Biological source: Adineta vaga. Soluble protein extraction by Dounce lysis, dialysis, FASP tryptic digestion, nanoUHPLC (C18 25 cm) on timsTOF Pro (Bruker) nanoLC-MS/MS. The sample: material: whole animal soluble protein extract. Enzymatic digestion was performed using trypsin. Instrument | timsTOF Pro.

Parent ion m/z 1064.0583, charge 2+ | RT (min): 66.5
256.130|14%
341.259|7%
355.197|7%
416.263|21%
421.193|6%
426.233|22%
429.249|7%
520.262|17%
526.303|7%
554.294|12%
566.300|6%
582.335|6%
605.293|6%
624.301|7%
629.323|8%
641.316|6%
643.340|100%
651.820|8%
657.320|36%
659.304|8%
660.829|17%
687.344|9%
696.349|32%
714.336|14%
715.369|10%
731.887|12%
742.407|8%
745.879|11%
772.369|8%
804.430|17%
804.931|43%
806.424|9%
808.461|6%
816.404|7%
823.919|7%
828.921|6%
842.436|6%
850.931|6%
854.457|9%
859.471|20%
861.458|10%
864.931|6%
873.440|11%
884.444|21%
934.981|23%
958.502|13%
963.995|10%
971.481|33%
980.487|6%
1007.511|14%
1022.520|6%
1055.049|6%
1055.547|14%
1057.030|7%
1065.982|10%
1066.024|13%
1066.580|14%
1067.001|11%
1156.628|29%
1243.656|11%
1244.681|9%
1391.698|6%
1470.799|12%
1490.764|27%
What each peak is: 416.263: y3 +QIR | 859.471: y7 | 1156.628: y10 +PSI | 1243.656: y11 +S | 1470.799: y14 +GGL | 804.430: y15^2+ +H | 1007.511: y18^2+ +FC[Carbamidomethyl]V | 421.193: b3 +IFC[Carbamidomethyl] | 520.262: b4 +V | 657.320: b5 +H | 714.336: b6 +G | 884.444: b8 +GL | 971.481: b9 +S | 842.436: y7-17 | 629.323: a5 | 1055.049: p-18^2+ | 1055.547: p-17^2+ | 355.197: internal GLSP
Peptide candidates:
- IFC[Carbamidomethyl]VHGGLSPSINTLDQIR | very strong, 99%
Mass error: +3.7 ppm | Bond coverage: 9 of 18 | Measured neutral mass: 2126.102 Da | Order not fixed by the main ion series: F2-C3, G7-L8, P10-I12, N13-D16, Q17-R19